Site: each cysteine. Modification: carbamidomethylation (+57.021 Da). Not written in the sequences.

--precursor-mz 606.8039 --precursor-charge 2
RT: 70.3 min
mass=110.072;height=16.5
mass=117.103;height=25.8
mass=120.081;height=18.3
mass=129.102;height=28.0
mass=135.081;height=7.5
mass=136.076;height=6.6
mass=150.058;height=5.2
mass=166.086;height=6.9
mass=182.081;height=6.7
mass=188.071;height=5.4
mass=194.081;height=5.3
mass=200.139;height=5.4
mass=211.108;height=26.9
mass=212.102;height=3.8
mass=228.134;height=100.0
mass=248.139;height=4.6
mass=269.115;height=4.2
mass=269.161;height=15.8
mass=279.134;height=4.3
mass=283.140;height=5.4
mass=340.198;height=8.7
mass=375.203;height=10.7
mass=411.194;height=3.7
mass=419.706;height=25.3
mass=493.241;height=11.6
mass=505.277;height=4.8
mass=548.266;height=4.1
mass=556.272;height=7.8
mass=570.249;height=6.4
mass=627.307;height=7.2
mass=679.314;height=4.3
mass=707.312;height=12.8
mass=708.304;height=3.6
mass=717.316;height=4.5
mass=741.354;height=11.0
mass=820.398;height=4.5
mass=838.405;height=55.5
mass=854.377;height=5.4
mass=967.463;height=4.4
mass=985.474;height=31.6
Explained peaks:
y2 269.16
y3 340.20
y5 556.27
y6 627.31
y7 741.35
y8 838.41
y8 2+ 419.71
y9 985.47
y9 2+ 493.24
b2 228.13
b3 375.20
y8-H2O 820.40
y8-NH3 2+ 411.19
y9-H2O 967.46
y10-H2O 2+ 548.27
b2-NH3 211.11
a2 200.14
int PN 212.10
int PNA 283.14
int PNASEA 570.25
immonium H 110.07
immonium F 120.08
Proposed sequence: VQFPNASEAHL
Posterior probability: 99%
Formula: C54H81N15O17 | Precursor error: -0.2 ppm | Intensity explained: 72% | From protein: Double-stranded RNA-specific editase 1 (ADARB1, P78563) | Location: 143-153 | Precursor neutral mass: 1211.593 Da

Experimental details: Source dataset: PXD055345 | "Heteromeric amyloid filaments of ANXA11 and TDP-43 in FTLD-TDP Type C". This one is from Homo sapiens. The sample: material: prefrontal cortex, sarkosyl-insoluble filament extract; clinical group: FTLD-TDP type C; extract: sarkosyl-insoluble, chymotrypsin digest; fraction: 3. The digesting enzyme was chymotrypsin. Run on Q Exactive Plus, fragmented with HCD.